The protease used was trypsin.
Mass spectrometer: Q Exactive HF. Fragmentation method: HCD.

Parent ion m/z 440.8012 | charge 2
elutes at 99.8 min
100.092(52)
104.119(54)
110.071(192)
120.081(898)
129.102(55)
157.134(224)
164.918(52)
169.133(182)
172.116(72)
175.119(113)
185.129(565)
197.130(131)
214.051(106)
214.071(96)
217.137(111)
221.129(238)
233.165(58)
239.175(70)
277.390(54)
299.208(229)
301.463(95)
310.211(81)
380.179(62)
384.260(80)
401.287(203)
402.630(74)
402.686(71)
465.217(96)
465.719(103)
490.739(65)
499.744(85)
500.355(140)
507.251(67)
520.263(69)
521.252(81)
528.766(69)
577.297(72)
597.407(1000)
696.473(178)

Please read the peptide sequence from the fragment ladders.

The 2+ precursor at m/z 440.8012 corresponds to a neutral mass of 879.588 Da.

Start at 19.018 (water plus a proton) and follow the y series from the C-terminus:
y1 175.119: +156.101 = R
y3 401.287: +226.168 = perhaps L/I + L/I
y4 500.355: +99.068 = V
y5 597.407: +97.052 = P
y6 696.473: +99.066 = V
Going from the last y ion to the whole peptide (MH+): 184.12 = a gap (could be A + L/I, in either order)

Putting the steps together: [gap 184.12]VPV[gap 226.168]R. This is not a full sequence.

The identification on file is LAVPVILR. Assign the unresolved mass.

Gap 184.12 -> LA (184.121)
Gap 226.168 -> IL (226.168)
Whole peptide: calculated 879.591 Da, measured 879.588.

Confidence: almost certain
Peak annotations: 597.407 = y5, 185.129 = b2, 299.208 = y5(2+), 157.134 = a2, 401.287 = y3, 169.133 = internal VP-28, 696.473 = y6, 500.355 = y4, 197.130 = internal VP, 175.119 = y1, 310.211 = internal PVI, 384.260 = y7(2+)